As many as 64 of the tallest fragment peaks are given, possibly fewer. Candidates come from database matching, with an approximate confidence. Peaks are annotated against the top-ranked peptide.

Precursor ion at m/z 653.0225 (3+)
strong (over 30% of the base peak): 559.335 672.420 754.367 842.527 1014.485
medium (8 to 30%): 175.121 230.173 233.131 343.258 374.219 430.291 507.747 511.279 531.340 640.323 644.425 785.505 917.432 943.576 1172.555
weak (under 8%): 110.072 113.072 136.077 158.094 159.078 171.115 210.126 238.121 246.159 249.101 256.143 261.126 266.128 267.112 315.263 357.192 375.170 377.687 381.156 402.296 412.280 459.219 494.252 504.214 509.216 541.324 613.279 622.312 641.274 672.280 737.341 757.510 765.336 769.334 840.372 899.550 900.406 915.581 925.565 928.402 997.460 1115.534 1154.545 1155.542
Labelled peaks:
110.072: imm. H
136.077: imm. Y
158.094: y1-17
159.078: internal-GT
171.115: internal-IG
175.121: y1
230.173: cleaved tag
233.131: internal-PY-28
246.159: y2
249.101: internal-EH-18
256.143: y4^2
261.126: internal-PY
266.128: internal-HQ
267.112: internal-EH
315.263: a1
343.258: b1
357.192: y3-17
374.219: y3
375.170: internal-PYN
377.687: y6^2
381.156: internal-NEH
402.296: a2
412.280: b2-18
430.291: b2
459.219: y7^2
494.252: y4-17
504.214: internal-PYNE
507.747: y8^2
509.216: internal-NEHQ
511.279: y4
531.340: a3
541.324: b3-18
559.335: b3
622.312: y5-18
640.323: y5
641.274: internal-PYNEH
644.425: a4
672.420: b4
737.341: y6-17
754.367: y6
757.510: a5
769.334: internal-PYNEHQ
785.505: b5
842.527: b6
900.406: y7-17
915.581: a7
917.432: y7
925.565: b7-18
943.576: b7
997.460: y8-17
1014.485: y8
1115.534: y9
1154.545: y10-18
1155.542: y10-18 M+1
1172.555: y10
Putative IDs:
#1 (tmt)-LSELIGTPYNEHQAR, probability 99%
Calculated monoisotopic mass: 1956.0268 Da
Mass error: +9.6 ppm
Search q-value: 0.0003
Organism: Desulfitobacterium hafniense
Order not fixed by the main ion series: none

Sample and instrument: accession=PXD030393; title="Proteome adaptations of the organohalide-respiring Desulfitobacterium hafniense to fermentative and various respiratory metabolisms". Taxon: Desulfitobacterium hafniense DCB-2. Sample details: strain: DCB-2; material: cells; extract: OFF-Gel peptide fraction; fraction: 05. Protein digestion was performed with trypsin. Acquisition: HCD on Orbitrap Fusion Lumos.